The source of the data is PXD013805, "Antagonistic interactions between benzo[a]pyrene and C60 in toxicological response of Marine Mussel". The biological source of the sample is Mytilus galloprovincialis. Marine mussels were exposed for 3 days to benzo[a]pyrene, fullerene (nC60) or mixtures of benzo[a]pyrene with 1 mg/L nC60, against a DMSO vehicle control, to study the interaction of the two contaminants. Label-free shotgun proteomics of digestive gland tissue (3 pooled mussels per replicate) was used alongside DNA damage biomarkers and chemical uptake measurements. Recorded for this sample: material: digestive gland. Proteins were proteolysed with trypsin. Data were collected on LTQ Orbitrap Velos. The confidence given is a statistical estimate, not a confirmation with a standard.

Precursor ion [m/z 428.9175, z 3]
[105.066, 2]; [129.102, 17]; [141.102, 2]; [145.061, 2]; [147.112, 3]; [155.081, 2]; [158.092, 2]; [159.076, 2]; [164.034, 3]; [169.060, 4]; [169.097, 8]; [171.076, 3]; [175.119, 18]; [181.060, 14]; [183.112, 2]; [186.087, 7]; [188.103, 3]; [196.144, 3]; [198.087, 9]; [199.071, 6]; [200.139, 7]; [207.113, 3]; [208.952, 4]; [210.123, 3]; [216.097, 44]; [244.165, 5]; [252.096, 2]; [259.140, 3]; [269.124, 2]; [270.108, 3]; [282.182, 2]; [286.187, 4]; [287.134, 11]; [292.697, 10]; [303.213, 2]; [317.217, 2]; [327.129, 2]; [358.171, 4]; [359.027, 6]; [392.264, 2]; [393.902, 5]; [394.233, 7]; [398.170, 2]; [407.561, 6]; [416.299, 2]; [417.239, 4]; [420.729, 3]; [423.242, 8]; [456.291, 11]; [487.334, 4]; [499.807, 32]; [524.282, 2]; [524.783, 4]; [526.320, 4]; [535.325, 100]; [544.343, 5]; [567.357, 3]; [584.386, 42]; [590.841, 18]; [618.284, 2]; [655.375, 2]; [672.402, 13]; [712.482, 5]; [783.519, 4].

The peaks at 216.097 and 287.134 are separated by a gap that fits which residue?
The observed gap, 71.037, agrees with the residue mass of alanine (A), 71.037.

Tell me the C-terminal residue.
The residue is arginine (R).

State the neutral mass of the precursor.
A neutral mass of 1283.731 Da follows from (m/z − 1.00728) × 3.

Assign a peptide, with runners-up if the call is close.
SQASGAAKPAIKR (prob. 0.99)

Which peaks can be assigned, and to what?
internal PA-CO 141.102
internal SG 145.061
y1-NH3 158.092
internal AS 159.076
internal PA 169.097
y1 175.119
a2 188.103
b2-H2O 198.087
b2-NH3 199.071
y3-NH3++ 200.139
b2 216.097
a3 259.140
b3-H2O 269.124
b3-NH3 270.108
internal PAI 282.182
y2-NH3 286.187
b3 287.134
y5++ 292.697
y2 303.213
y7++ 392.264
y3 416.299
p-NH3+++ 423.242
y9++ 456.291
y4 487.334
y10++ 499.807
y11-H2O++ 526.320
y11++ 535.325
y5-NH3 567.357
y5 584.386
y12-NH3++ 590.841
y6 712.482
y7 783.519

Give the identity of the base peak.
The peak at m/z 535.325 is assigned to y11++, which represents the last 11 residues (ASGAAKPAIKR), charge 2+.

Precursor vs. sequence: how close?
We calculate m/z 428.9176, so the error is -0.2 ppm.

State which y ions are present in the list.
y1, y2, y3, y4, y5, y6, y7, y9, y10 and y11.